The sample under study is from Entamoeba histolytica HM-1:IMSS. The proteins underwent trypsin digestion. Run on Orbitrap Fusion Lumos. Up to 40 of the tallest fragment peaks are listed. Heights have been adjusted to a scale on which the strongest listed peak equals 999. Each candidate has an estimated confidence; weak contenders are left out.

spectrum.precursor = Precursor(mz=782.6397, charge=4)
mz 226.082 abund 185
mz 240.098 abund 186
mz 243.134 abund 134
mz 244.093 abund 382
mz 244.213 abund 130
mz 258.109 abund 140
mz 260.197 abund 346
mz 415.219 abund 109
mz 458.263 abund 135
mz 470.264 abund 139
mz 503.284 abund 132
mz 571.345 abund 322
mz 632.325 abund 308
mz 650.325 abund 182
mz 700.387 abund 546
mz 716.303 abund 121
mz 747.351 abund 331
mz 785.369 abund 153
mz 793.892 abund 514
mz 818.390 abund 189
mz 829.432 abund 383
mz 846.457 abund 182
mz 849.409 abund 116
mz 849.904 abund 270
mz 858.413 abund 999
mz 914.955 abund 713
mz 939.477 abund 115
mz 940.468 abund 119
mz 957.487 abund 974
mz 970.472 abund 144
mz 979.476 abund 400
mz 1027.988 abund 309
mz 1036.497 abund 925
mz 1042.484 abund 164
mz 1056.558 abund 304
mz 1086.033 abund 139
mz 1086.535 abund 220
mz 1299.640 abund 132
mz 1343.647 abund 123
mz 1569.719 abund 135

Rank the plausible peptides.
KISELEEQVNELESRPVGTGNADENEIK (confident)

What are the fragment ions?
226.082  int(NE-H2O)
240.098  int(EQ-H2O)
243.134  int(EL)
244.093  int(NE)
258.109  int(EQ)
260.197  y2
415.219  b7^2
458.263  b4
503.284  y4
571.345  b5
632.325  y5
650.325  b11^2
700.387  b6
747.351  y6
793.892  y15^2
818.390  y7
829.432  b7
849.409  y16-H2O^2
849.904  y16-NH3^2
858.413  y16^2
914.955  y17^2
939.477  b8-H2O
940.468  b8-NH3
957.487  b8
970.472  y18-H2O^2
979.476  y18^2
1027.988  y19-NH3^2
1036.497  y19^2
1056.558  b9
1086.033  y20^2
1086.535  y20^2+i
1299.640  b11
1343.647  y13

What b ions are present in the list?
b4, b5, b6, b7, b8, b9 and b11.

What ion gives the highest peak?
The signal at m/z 858.413 is annotated y16^2: the last 16 residues (ESRPVGTGNADENEIK), charge 2+.